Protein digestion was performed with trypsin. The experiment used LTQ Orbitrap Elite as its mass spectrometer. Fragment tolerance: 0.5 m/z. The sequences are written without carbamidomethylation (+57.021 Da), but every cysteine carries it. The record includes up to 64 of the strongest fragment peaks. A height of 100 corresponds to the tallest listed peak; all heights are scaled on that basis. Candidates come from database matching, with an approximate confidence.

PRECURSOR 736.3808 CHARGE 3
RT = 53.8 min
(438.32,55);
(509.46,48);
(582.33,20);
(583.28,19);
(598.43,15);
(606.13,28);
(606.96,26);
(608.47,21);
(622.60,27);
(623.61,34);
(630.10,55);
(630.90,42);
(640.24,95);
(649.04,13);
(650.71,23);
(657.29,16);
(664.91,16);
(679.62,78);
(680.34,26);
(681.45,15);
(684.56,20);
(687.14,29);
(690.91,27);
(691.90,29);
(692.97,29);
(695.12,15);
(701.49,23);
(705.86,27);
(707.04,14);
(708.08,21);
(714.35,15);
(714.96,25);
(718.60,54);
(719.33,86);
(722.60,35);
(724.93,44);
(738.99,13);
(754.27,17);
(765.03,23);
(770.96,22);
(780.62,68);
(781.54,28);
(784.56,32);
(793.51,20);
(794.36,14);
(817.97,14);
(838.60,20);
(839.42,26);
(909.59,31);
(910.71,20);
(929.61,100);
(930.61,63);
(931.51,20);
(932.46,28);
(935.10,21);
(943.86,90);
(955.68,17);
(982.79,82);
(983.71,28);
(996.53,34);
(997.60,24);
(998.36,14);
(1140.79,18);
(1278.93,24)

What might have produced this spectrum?
SAYPLHFIPNASETGIAGHPK
Confidence in the match: high

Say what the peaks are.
{"438.32": "y4", "509.46": "y5", "622.60": "y6", "679.62": "y7", "780.62": "y8", "909.59": "y9", "996.53": "y10", "1278.93": "y13", "640.24": "y13++", "838.60": "y16++", "943.86": "y18++", "929.61": "b8", "1140.79": "b10", "714.35": "b13++", "765.03": "b14++", "793.51": "b15++", "982.79": "b19++", "781.54": "y8 iso1", "910.71": "y9 iso1", "930.61": "b8 iso1", "997.60": "y10 iso1"}